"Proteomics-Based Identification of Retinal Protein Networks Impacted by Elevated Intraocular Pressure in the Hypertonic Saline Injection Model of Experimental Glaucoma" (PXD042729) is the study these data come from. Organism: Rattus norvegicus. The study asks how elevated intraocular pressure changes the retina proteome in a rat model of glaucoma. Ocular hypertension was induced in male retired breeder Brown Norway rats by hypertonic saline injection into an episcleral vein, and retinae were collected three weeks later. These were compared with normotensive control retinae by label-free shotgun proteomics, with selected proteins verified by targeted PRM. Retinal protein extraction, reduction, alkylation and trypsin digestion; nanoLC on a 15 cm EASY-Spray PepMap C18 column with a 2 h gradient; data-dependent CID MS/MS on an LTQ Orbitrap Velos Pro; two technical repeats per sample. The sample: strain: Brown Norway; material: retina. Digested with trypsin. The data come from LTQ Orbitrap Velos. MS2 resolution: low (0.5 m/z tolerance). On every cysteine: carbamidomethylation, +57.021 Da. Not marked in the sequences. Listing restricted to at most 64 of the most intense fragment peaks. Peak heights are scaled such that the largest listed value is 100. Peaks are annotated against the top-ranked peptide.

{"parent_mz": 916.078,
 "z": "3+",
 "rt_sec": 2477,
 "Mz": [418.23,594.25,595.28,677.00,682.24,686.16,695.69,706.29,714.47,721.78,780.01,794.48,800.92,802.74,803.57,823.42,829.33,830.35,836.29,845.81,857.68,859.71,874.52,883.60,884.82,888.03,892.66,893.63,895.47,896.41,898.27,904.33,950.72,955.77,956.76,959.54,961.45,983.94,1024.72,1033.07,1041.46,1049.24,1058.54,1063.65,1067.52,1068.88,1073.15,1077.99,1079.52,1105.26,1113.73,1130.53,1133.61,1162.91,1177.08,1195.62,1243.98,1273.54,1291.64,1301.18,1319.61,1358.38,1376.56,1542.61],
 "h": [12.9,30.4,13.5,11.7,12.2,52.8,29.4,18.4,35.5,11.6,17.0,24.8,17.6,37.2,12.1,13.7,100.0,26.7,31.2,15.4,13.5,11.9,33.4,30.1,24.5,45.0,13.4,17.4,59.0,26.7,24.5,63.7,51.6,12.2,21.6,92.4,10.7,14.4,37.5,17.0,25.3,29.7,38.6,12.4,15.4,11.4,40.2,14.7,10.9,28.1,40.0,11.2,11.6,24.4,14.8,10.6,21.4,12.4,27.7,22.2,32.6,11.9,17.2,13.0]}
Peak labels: 594.25 [y5] | 595.28 [y5 isotope] | 677.00 [y12-H2O++] | 682.24 [b6] | 686.16 [y12++] | 714.47 [y13++] | 794.48 [b14++] | 829.33 [b7] | 830.35 [b7 isotope] | 892.66 [y23+++] | 895.47 [y8] | 896.41 [y8 isotope] | 959.54 [y17++] | 983.94 [b17++] | 1041.46 [b9 or b18++] | 1058.54 [y9] | 1162.91 [b21++] | 1243.98 [b22++] | 1273.54 [y11] | 1291.64 [b23-H2O++ or a11] | 1319.61 [b11] | 1376.56 [b12] | 1542.61 [y14]
Top hit: AHLSICFPDYDGPNTYDDAGNYIK (confident)
Modified residues: only the fixed ones | Molecular formula: C122H172N30O41S | Theoretical neutral mass: 2745.2017 Da | Explained intensity: 44% | Precursor neutral mass: 2745.212 Da | Order taken from the database: H2-C6, P8-Y10, D18-A19, G20-N21, I23-K24